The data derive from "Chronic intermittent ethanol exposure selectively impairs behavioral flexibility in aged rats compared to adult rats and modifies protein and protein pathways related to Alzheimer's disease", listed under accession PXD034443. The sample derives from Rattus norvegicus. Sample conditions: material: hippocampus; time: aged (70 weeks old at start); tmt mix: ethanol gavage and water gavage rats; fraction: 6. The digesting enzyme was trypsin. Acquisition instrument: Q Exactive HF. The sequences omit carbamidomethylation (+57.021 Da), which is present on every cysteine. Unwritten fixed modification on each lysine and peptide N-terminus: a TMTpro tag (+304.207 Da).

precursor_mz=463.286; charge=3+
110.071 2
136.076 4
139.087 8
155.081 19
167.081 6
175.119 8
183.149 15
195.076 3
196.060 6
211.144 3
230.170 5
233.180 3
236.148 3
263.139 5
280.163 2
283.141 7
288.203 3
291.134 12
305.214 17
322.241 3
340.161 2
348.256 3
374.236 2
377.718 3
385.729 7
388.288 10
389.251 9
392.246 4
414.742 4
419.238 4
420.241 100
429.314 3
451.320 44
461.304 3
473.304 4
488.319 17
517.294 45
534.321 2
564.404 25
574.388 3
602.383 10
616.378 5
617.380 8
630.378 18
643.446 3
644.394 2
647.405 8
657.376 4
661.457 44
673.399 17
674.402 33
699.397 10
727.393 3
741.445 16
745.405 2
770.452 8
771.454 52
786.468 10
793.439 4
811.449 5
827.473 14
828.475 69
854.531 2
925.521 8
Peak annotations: 451.320 y1 +K, 564.404 y2 +I, 661.457 y3 +P, 420.241 b1 +D, 517.294 b2 +P, 630.378 b3 +L, 727.393 b4 +N[-17.0265], 643.446 y3-H2O, 741.445 y4-NH3, 854.531 y5-NH3, 392.246 a1, 602.383 a3, 699.397 a4, 305.214 tag ion
Call: DPLN[-17.0265]PIK [very likely]
Modified residues: ammonia loss on N4; Theoretical neutral mass: 1386.8368 Da; Bonds covered: 6 of 6; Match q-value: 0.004; Protein's organism: Rattus norvegicus; Neutral mass: 1386.836 Da